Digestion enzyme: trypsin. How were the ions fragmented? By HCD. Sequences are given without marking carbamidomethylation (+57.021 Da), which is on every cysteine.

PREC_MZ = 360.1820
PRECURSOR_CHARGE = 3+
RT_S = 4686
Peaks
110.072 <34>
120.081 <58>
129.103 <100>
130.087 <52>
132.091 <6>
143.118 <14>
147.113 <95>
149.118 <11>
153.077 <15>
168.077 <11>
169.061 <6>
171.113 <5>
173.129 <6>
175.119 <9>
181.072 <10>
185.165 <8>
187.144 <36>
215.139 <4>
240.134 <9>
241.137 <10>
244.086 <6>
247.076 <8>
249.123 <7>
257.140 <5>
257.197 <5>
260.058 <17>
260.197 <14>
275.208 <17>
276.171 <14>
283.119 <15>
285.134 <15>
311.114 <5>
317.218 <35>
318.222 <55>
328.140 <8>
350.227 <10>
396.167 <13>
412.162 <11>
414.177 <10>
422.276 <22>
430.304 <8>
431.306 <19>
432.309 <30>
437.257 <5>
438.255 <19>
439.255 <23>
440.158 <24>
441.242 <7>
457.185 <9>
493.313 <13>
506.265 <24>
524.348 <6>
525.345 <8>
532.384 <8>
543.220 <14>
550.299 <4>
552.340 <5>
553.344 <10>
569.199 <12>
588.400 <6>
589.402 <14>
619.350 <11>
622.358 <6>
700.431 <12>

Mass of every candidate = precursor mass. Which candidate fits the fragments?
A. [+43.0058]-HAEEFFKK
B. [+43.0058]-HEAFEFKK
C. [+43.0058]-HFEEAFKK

C, namely [+43.0058]-HFEEAFKK. Matched b and y ions per candidate: 4 for A, 4 for B and 8 for C.

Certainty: 99%
Annotated peaks:
ion	m/z
y1 +K	147.11
y2 +K	275.21
y3 +F	422.28
y4 +A	493.31
y5 +E	622.36
b1 +[+43.0058]-H	181.07
b2 +F	328.14
b3 +E	457.19
y1-H2O	129.10
y1-NH3	130.09
y2-H2O	257.20
a1	153.08
imm(H)	110.07
imm(F)	120.08